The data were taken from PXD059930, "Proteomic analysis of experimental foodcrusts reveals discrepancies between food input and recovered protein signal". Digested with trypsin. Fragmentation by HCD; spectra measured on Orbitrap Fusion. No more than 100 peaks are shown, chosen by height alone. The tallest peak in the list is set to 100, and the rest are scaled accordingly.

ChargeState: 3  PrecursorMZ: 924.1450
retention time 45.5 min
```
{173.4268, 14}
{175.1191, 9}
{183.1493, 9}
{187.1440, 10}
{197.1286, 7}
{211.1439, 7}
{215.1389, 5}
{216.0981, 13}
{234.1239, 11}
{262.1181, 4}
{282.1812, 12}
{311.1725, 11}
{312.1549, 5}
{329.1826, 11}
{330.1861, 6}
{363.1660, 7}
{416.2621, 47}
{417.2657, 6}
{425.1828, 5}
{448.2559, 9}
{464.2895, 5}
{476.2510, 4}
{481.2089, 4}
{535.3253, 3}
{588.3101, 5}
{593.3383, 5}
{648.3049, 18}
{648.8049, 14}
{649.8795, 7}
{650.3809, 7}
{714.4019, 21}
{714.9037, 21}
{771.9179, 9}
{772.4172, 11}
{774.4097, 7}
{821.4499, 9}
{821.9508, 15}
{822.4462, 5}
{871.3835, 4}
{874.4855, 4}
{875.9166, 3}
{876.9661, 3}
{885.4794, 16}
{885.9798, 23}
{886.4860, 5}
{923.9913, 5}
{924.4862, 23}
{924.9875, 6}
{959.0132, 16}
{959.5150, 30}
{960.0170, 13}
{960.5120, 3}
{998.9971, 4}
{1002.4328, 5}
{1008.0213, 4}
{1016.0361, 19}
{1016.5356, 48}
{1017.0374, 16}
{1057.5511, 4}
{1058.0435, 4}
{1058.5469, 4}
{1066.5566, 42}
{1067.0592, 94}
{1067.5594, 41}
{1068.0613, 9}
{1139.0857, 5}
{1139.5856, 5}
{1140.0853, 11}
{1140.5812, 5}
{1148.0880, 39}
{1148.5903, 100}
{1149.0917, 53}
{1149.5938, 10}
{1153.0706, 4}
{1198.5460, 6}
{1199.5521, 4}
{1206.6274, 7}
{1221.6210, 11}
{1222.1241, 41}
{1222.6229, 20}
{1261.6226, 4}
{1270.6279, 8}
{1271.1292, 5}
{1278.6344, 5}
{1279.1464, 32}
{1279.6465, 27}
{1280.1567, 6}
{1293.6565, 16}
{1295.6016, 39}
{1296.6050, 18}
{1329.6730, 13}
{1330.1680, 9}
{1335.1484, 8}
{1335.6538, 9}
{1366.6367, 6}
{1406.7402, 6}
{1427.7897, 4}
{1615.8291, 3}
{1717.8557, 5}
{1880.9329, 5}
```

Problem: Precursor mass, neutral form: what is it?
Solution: Subtract 1.00728 from the m/z and multiply the result by 3: 2769.413 Da.

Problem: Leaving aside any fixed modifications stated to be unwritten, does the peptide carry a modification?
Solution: Modifications to report: none.

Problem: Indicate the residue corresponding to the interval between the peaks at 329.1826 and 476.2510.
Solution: The step is 147.0684; phenylalanine (F) has residue mass 147.0684 and matches it.

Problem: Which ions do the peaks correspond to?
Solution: 175.12 -> y1, 416.26 -> y4, 588.31 -> y6, 774.41 -> y8, 593.34 -> y12++, 649.88 -> y13++, 1427.79 -> y14, 714.40 -> y14++, 771.92 -> y15++, 821.45 -> y16++, 885.48 -> y17++, 959.01 -> y18++, 1016.04 -> y19++, 1066.56 -> y20++, 1148.09 -> y21++, 1221.62 -> y22++, 1278.63 -> y23++, 215.14 -> b2, 329.18 -> b3, 476.25 -> b4, 876.97 -> y17-NH3++, 1057.55 -> y20-H2O++, 1139.09 -> y21-H2O++, 197.13 -> b2-H2O, 311.17 -> b3-H2O, 312.15 -> b3-NH3, 1880.93 -> b16-NH3, 187.14 -> a2, 448.26 -> a4, 363.17 -> int(TNF), 425.18 -> int(NFY), 330.19 -> b3 isotope, 417.27 -> y4 isotope, 650.38 -> y13++ isotope, 714.90 -> y14++ isotope, 772.42 -> y15++ isotope, 821.95 -> y16++ isotope, 822.45 -> y16++ 2nd isotope, 885.98 -> y17++ isotope, 886.49 -> y17++ 2nd isotope, 959.52 -> y18++ isotope, 960.02 -> y18++ 2nd isotope, 960.51 -> y18++ 3rd isotope, 1058.04 -> y20-H2O++ isotope, 1058.55 -> y20-H2O++ 2nd isotope, 1067.06 -> y20++ isotope, 1067.56 -> y20++ 2nd isotope, 1068.06 -> y20++ 3rd isotope, 1139.59 -> y21-H2O++ isotope, 1140.09 -> y21-H2O++ 2nd isotope, 1140.58 -> y21-H2O++ 3rd isotope, 1148.59 -> y21++ isotope, 1149.09 -> y21++ 2nd isotope, 1149.59 -> y21++ 3rd isotope

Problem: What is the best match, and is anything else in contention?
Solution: ITNFYTNFQVDEIGRVVSVGDGIAR
Confidence: confident

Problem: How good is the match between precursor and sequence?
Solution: We calculate m/z 924.1435, so the error is +1.7 ppm.

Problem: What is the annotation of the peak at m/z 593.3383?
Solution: The identity of the m/z 593.3383 peak is y12++: the last 12 residues (GRVVSVGDGIAR), charge 2+.